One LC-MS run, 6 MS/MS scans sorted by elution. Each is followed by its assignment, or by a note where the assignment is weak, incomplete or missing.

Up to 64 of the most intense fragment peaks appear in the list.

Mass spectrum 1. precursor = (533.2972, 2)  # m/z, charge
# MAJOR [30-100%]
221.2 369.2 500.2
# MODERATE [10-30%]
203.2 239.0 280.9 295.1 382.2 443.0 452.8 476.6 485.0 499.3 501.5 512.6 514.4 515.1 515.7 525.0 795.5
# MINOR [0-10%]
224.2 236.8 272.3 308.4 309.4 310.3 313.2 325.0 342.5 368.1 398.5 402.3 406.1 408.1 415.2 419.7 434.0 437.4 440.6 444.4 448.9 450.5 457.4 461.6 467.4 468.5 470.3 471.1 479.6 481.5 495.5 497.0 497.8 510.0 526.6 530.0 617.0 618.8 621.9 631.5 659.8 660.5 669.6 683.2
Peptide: no reliable match

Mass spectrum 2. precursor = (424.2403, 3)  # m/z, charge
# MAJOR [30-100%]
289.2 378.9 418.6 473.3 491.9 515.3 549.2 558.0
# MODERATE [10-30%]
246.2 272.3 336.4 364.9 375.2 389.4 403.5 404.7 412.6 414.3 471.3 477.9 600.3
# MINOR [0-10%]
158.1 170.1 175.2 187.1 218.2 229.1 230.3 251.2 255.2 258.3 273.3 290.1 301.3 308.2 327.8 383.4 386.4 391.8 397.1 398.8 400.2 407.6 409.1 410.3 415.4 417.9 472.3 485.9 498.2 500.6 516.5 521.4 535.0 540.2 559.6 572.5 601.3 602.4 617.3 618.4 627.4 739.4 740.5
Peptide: (tmt)-ALGERPENR
Estimated confidence: 98%
Peak identities:
- 158.1: y1-NH3
- 175.2: y1
- 258.3: y4^2
- 272.3: y2-NH3
- 289.2: y2
- 301.3: b1
- 336.4: y5^2
- 378.9: b5^2
- 414.3: b2
- 418.6: p-H2O^3
- 471.3: b3
- 472.3: b3+i
- 485.9: y8^2
- 491.9: b7^2
- 515.3: y4
- 549.2: b8^2
- 600.3: b4
- 601.3: b4+i

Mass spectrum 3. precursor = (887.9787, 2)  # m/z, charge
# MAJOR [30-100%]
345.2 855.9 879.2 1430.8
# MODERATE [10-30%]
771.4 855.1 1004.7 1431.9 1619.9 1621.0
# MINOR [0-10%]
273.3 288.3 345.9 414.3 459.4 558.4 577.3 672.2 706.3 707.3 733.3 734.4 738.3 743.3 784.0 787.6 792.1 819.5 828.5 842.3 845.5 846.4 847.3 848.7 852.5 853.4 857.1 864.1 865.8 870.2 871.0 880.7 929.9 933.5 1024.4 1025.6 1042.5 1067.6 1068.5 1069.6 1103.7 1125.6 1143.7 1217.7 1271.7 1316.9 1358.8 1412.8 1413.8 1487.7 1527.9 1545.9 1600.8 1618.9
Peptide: unknown

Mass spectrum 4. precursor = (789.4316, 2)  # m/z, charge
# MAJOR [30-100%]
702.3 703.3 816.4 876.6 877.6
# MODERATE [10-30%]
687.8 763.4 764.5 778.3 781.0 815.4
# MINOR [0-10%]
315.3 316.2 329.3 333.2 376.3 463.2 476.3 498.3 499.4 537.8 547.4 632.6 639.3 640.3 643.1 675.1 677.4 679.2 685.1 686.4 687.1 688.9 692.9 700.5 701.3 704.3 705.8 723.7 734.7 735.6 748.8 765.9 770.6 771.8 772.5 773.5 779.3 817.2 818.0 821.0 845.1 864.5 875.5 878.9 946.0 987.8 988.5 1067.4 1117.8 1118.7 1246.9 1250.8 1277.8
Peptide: unassigned

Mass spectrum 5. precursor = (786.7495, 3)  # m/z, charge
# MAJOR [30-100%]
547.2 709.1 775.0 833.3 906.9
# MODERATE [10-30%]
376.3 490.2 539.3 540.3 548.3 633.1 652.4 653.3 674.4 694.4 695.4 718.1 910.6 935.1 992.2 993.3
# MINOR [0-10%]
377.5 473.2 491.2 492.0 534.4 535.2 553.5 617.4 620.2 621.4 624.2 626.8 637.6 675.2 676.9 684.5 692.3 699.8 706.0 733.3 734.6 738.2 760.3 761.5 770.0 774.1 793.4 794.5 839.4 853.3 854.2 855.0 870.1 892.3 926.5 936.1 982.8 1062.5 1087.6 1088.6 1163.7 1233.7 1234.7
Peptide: (tmt)-QGAFGSADSITTSLVFGPFAR
Estimated confidence: 90%
Peak identities:
- 473.2: y4-NH3
- 490.2: y4
- 491.2: y4+i
- 539.3: y10-NH3^2 or y10-H2O^2
- 547.2: y5
- 548.3: y5+i
- 633.1: b11^2 or b4
- 674.4: b12-H2O^2
- 694.4: y6
- 695.4: y6+i
- 718.1: b13-H2O^2
- 760.3: b6-NH3
- 793.4: y7
- 833.3: b15^2
- 906.9: b16^2
- 935.1: b17^2
- 1163.7: b10

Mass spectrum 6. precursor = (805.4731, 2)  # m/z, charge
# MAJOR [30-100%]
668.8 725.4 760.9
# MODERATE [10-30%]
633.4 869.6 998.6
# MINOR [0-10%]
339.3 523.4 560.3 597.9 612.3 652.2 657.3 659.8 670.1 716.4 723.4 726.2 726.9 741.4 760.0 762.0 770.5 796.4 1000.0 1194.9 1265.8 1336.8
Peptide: (tmt)-LQVSLVAM(ox)M(ox)K(tmt)
Estimated confidence: 70%
Other candidates: anything else 30%
Peak identities:
- 523.4: y2
- 741.4: y4
- 770.5: b5
- 869.6: b6

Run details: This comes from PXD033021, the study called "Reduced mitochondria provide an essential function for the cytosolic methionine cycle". Sample: Paratrimastix pyriformis. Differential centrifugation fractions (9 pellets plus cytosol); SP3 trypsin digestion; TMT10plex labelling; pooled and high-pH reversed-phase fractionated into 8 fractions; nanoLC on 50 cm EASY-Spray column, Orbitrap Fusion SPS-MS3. Recorded for this sample: material: cells; tmt channels: differential centrifugation subcellular fractions (LOPIT). The protease used was trypsin. Data were collected with CID fragmentation on Orbitrap Fusion. Fragment m/z values are accurate only to about 0.5.